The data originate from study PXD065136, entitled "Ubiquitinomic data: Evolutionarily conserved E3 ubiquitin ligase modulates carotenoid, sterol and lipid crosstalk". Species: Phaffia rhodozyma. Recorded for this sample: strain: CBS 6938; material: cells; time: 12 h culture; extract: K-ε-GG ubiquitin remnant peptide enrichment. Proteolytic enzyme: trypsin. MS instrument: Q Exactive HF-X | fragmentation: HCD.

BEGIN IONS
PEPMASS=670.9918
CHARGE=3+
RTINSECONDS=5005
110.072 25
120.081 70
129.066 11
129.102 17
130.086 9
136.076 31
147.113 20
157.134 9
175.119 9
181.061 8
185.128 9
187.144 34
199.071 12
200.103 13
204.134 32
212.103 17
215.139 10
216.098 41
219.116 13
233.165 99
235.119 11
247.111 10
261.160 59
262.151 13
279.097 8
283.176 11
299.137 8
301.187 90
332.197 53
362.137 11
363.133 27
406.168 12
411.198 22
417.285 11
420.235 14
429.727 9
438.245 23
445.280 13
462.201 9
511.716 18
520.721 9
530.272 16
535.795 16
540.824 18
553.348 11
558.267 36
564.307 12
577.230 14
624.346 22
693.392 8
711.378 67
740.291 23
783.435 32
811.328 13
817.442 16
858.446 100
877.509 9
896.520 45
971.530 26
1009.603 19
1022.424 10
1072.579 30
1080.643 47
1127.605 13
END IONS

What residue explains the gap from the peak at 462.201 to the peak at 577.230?
Gap of 115.029 observed, consistent with residue mass 115.027 for aspartate (D).

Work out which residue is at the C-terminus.
K (lysine).

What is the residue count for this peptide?
18 residues in total.

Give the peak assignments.
147.113 → y1 +K
204.134 → y2 +G
301.187 → y3 +P
438.245 → y4 +H
624.346 → y6 +SV
711.378 → y7 +S
858.446 → y8 +F
429.727 → y8++
971.530 → y9 +L
1072.579 → y10 +T
216.098 → b2 +TN
363.133 → b3 +M(ox)
462.201 → b4 +V
577.230 → b5 +D
740.291 → b6 +Y
811.328 → b7 +A
129.102 → y1-H2O
130.086 → y1-NH3
283.176 → y3-H2O
420.235 → y4-H2O
199.071 → b2-NH3
299.137 → b3-CH4SO
1022.424 → b9-H2O
187.144 → int(TL-CO)
200.103 → int(AQ)
215.139 → int(TL)
219.116 → int(M(ox)V-CO)
235.119 → int(HP)
247.111 → int(M(ox)V)
279.097 → int(DY)
362.137 → int(M(ox)VD)
411.198 → int(SSVH)
110.072 → Imm-H
120.081 → Imm-F
136.076 → Imm-Y

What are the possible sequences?
TNM(ox)VDYAQTLFSSVHPGK
Assignment confidence: firm, 99%
Another precursor seems to contribute: FIAILTEHLVGK, charge 2, m/z 670.90; its peaks: b2 261.160, b3 332.197, b4 445.280, y5 553.348, y7 783.435, y8 896.520, y9 1009.603, y10 1080.643